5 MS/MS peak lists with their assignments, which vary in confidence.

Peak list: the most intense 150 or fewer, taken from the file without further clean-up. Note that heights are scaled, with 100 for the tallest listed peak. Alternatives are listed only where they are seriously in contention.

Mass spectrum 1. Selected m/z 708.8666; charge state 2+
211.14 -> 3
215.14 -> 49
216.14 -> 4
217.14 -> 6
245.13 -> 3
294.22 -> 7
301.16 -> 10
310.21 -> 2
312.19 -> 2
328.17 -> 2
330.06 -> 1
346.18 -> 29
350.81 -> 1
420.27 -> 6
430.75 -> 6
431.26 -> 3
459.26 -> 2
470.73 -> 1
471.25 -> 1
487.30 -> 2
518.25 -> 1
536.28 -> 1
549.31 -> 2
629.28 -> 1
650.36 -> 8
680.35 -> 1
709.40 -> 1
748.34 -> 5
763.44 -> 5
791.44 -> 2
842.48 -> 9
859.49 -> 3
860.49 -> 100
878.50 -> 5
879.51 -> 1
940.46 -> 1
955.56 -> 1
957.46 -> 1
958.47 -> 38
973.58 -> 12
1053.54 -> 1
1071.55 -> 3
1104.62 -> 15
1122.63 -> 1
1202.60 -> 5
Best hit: TLMLPLTEGS(ph)LR(+6), 0.90 or TLMLPLT(ph)EGSLR(+6), 0.10
These differ only in where the modification sits.
Formula: C52[13C]6H104N15O21PS
Explained intensity: 89%
Bonds covered: 6 of 11
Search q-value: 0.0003
Protein match: Mitoguardin 2 (MIGA2, Q7L4E1)
Location: 267-278
Organism: Homo sapiens
Assignments (top candidate): 211.14 int LP, 215.14 b2, 216.14 b2+i, 217.14 int LM-28, 245.13 int LM, 294.22 y2, 312.19 int PLT, 328.17 b3-18, 346.18 b3, 420.27 y4-98, 430.75 y8-98^2, 459.26 b4, 470.73 y8-18^2, 487.30 y9-98^2, 518.25 y4, 536.28 y9^2, 549.31 y5-98, 629.28 y5-18, 650.36 y6-98, 748.34 y6, 763.44 y7-98, 860.49 y8-98, 940.46 y8-18, 958.47 y8, 973.58 y9-98, 1053.54 y9-18, 1071.55 y9, 1104.62 y10-98, 1202.60 y10

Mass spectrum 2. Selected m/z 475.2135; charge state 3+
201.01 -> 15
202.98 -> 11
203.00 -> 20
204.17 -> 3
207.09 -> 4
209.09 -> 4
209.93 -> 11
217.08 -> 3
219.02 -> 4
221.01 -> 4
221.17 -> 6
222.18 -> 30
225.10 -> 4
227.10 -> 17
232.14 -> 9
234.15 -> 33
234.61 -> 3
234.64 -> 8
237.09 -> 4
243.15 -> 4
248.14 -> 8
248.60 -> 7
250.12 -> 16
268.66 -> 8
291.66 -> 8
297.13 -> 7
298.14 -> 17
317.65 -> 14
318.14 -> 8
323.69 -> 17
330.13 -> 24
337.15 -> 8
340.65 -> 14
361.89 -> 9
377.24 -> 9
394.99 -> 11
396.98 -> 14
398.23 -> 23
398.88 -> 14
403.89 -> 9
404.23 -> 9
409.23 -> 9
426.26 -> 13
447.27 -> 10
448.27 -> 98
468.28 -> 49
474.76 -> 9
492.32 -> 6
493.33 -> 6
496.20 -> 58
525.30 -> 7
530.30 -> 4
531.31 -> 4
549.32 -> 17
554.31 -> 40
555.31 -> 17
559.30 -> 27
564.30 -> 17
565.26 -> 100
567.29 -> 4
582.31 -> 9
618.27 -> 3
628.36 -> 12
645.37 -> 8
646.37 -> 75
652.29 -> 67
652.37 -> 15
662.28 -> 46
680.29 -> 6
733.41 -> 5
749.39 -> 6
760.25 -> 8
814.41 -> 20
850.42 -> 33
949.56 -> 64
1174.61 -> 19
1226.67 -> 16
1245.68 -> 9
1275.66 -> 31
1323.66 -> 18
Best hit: R(+6)S(ph)PS(ph)PSPTPEAK(+4), 0.99
Formula: C47[13C]6H86[2H]4N16O25P2
Explained intensity: 28%
Bonds covered: 5 of 11
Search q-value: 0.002
Protein match: SWI/SNF complex subunit SMARCC2 (SMARCC2, Q8TAQ2)
Location: 301-312
Organism: Homo sapiens
Assignments: 204.17 y2-18, 222.18 y2, 248.60 b4-98^2, 297.13 b5-98^2, 298.14 int PEA, 323.69 y6^2, 330.13 b2, 340.65 b6-98^2, 448.27 y4, 496.20 b4-98, 531.31 y5-18, 549.32 y5, 628.36 y6-18, 646.37 y6, 680.29 b6-98, 760.25 b6-18

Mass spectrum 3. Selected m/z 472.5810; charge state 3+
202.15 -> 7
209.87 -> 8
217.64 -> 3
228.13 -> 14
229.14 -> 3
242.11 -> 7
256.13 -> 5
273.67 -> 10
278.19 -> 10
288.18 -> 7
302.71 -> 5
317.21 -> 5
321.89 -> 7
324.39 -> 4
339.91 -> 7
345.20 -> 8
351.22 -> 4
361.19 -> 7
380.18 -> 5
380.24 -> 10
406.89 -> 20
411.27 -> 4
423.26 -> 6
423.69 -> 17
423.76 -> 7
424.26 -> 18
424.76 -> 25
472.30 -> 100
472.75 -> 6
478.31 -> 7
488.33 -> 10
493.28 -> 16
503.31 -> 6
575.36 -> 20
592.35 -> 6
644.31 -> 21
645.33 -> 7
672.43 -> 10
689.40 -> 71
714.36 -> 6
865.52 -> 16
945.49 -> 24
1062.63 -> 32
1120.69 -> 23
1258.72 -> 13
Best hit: S(ph)SVGPSK(+4)PVSQPR(+6), 0.55 or SS(ph)VGPSK(+4)PVSQPR(+6), 0.45
These differ only in where the modification sits.
Protein match: Spindlin-1 (SPIN1, Q9Y657)
Location: 38-50
Organism: Homo sapiens
Assignments (top candidate): 242.11 int GPS, 256.13 b3-98, 278.19 y2, 317.21 int PSK(+4), 345.20 y6^2, 411.27 y7^2, 493.28 y4, 503.31 y9^2, 592.35 y5, 689.40 y6, 1062.63 y10

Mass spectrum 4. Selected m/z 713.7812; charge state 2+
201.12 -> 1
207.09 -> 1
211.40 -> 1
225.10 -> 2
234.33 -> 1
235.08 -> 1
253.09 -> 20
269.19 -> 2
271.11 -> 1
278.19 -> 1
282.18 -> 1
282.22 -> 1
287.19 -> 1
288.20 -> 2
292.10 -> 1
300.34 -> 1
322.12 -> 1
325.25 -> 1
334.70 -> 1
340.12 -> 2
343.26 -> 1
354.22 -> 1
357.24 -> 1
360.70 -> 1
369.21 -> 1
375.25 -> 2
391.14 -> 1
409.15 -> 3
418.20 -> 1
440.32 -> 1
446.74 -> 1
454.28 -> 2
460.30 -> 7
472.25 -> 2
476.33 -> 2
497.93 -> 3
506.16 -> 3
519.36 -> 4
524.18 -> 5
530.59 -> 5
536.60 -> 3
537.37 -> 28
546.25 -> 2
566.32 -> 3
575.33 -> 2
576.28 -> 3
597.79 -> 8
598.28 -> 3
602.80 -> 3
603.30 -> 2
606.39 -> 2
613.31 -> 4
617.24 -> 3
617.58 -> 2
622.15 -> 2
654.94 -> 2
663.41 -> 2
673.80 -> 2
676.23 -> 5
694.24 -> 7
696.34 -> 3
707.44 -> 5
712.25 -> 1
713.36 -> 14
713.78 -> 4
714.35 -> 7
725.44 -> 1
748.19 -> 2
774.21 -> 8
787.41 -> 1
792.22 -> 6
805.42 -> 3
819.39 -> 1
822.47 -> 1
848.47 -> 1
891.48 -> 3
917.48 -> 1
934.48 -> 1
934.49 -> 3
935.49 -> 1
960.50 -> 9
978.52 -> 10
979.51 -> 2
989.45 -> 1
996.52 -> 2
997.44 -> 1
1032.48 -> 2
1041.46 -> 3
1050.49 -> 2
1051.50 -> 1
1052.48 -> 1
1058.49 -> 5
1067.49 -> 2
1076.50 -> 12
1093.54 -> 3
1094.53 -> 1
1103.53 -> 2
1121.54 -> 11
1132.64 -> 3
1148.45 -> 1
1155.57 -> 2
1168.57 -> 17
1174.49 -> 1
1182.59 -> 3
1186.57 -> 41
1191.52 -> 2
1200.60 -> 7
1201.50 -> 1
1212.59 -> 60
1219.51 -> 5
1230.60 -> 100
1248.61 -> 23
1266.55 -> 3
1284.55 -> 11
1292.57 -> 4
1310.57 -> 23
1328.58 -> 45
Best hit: HDSS(ph)DTS(ph)PPR(+6)R(+6), 0.90
Formula: C37[13C]12H81N19O26P2
Explained intensity: 16%
Bonds covered: 6 of 10
Protein match: BUD13 homolog (BUD13, Q9BRD0)
Location: 182-192
Organism: Homo sapiens
Assignments: 225.10 a2, 235.08 b2-18, 253.09 b2, 322.12 b3-18, 325.25 y2-18, 340.12 b3, 343.26 y2, 354.22 y6-98^2, 409.15 b4-98, 440.32 y3, 519.36 y4-18, 524.18 b5-98, 537.37 y4, 606.39 y5-98, 622.15 b5, 707.44 y6-98, 713.78 precursor^2, 792.22 b7-98, 1076.50 y9-98, 1148.45 b10-98, 1191.52 y10-98

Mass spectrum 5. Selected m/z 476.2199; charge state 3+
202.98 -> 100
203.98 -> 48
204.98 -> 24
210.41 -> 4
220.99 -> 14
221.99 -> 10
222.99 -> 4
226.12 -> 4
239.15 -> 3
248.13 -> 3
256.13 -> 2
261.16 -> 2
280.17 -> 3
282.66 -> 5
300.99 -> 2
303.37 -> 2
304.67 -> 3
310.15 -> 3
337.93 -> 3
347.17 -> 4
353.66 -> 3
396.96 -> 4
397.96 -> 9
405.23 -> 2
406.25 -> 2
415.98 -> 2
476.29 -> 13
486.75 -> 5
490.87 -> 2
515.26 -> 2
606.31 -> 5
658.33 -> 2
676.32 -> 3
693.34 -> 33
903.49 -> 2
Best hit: SPATS(ph)PISSNSHR(+6), 0.70
Assignments: 256.13 b3, 347.17 y6^2, 405.23 y3, 486.75 y9-98^2, 606.31 y5, 676.32 y6-17, 693.34 y6, 903.49 y8

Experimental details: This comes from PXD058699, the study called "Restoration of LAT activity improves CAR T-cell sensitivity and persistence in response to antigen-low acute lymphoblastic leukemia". Source organism: Homo sapiens. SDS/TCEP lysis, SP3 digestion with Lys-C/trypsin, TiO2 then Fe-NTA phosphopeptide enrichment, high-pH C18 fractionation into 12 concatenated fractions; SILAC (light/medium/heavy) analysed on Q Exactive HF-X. The digestion used trypsin. The mass spectrometer used for acquisition was Q Exactive HF-X. Multiply charged fragments may be listed at their singly charged m/z, since the data were charge-deconvoluted.